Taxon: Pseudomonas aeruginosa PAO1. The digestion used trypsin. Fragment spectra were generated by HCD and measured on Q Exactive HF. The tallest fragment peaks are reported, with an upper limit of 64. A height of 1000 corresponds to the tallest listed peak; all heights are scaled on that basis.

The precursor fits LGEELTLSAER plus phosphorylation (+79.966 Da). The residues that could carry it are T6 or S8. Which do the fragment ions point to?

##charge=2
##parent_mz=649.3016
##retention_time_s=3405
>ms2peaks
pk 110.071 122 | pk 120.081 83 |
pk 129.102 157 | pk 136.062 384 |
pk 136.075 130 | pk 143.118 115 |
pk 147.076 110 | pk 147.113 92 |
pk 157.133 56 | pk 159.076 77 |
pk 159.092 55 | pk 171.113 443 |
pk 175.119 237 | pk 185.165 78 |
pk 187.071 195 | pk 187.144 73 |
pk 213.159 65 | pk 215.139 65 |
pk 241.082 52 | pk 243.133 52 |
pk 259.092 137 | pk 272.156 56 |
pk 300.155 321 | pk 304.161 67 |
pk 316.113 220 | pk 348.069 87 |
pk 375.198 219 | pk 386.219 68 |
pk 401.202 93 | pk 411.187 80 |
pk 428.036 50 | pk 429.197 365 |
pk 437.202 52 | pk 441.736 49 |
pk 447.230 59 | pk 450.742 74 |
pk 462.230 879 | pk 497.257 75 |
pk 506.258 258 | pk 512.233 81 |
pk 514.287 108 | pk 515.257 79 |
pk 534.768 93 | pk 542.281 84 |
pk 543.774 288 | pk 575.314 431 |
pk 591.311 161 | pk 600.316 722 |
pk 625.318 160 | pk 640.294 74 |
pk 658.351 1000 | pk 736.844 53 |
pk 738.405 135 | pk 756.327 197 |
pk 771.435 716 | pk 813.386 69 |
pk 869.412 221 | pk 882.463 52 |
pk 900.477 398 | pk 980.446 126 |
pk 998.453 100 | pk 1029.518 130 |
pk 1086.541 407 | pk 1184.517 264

The position is T6, as in LGEELT(ph)LSAER. What is seen for y4 at 462.230 and y5 at 575.314 fits T6 and does not fit S8.

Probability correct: 99%
Fragment annotation: 143.118 -> a2 | 159.076 -> internal SA | 171.113 -> b2 | 175.119 -> y1 | 187.071 -> internal GE | 215.139 -> internal EL-CO | 241.082 -> internal EE-H2O | 243.133 -> internal EL | 259.092 -> internal EE | 272.156 -> a3 | 300.155 -> b3 | 304.161 -> y2 | 316.113 -> internal GEE | 375.198 -> y3 | 386.219 -> y7-H3PO4(2+) | 401.202 -> a4 | 411.187 -> b4-H2O | 429.197 -> b4 | 450.742 -> y8-H3PO4(2+) | 462.230 -> y4 | 514.287 -> a5 | 542.281 -> b5 | 543.774 -> y10-H3PO4(2+) | 575.314 -> y5 | 600.316 -> precursor-H3PO4(2+) | 625.318 -> b6-H3PO4 | 640.294 -> precursor-H2O(2+) | 658.351 -> y6-H3PO4 | 738.405 -> b7-H3PO4 | 756.327 -> y6 | 771.435 -> y7-H3PO4 | 869.412 -> y7 | 900.477 -> y8-H3PO4 | 980.446 -> y8-H2O | 998.453 -> y8 | 1029.518 -> y9-H3PO4 | 1086.541 -> y10-H3PO4 | 1184.517 -> y10